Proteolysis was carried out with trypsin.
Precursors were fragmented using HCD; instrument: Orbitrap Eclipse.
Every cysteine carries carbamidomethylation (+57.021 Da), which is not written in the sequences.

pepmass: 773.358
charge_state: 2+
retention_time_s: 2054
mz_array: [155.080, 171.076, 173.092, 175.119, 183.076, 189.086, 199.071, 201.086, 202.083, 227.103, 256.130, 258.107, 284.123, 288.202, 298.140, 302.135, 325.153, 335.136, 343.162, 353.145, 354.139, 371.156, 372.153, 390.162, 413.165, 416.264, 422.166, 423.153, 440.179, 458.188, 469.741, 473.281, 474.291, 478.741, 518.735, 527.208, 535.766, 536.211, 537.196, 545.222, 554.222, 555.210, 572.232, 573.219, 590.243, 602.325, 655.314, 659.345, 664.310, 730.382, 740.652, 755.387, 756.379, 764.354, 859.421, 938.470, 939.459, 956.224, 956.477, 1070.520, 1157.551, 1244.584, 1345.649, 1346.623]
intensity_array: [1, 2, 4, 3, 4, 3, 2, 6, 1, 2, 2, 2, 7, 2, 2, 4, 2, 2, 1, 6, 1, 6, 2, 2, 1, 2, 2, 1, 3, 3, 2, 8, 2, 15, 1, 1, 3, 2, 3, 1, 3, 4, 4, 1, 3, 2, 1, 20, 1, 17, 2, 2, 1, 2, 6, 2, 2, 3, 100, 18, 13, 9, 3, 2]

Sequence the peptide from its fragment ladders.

Precursor neutral mass is 1544.701 Da (m/z 773.358, charge state 2+).

In the y series, reading runs from the C-terminus and begins at water plus a proton (19.018):
y1 175.119: +156.101 = R
y2 288.202: +113.083 = L/I
y3 416.264: +128.062 = Q
y4 473.281: +57.017 = G
y5 602.325: +129.044 = E
y6 659.345: +57.020 = G
y7 730.382: +71.037 = A
y8 859.421: +129.039 = E
y9 956.477: +97.056 = P
y10 1070.520: +114.043 = N
y11 1157.551: +87.031 = S
y12 1244.584: +87.033 = S
What is left from the last y ion to MH+: 301.12 = a gap (could be D + W, in either order)

b series read N-terminus first; origin at a proton (1.007):
b2 201.086: +200.079 = a gap (could be A + E, in either order)
b3 302.135: +101.049 = T
b ion 590.243: +288.108 = a gap (could be C(+57.02) + K, or C(+57.02) + Q, in either order)

Sequence with mass gaps: (200.079 Da)TSSNPEAGEGQLR. Any L could be I.

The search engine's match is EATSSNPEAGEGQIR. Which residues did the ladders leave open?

200.079 Da is EA, whose residues add up to 200.080.
Total: 1544.707 Da calculated, 1544.701 Da from the precursor.

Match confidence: 99%
Assignments: {"y9": 956.48, "y6": 659.35, "y10": 1070.52, "y7": 730.38, "y9 2+": 478.74, "y11": 1157.55, "y12": 1244.58, "y4": 473.28, "b3-H2O": 284.12, "b4-H2O": 371.16, "b2": 201.09, "y8": 859.42, "b6-H2O": 572.23, "a2": 173.09, "b3": 302.14, "b2-H2O": 183.08, "y1": 175.12, "y10 2+": 535.77, "b5-H2O": 458.19, "b6": 590.24, "TS internal": 189.09, "y9-H2O 2+": 469.74, "y5": 602.33, "GEGQ internal": 372.15, "y9-NH3": 939.46, "PE internal": 227.10, "EAG internal": 258.11, "y2": 288.20, "TS-H2O internal": 171.08, "precursor-H2O 2+": 764.35, "PEA internal": 298.14, "TSSN internal": 390.16, "y3": 416.26, "y9-H2O": 938.47, "y13-H2O 2+": 664.31, "b6-NH3": 573.22, "SN internal": 202.08}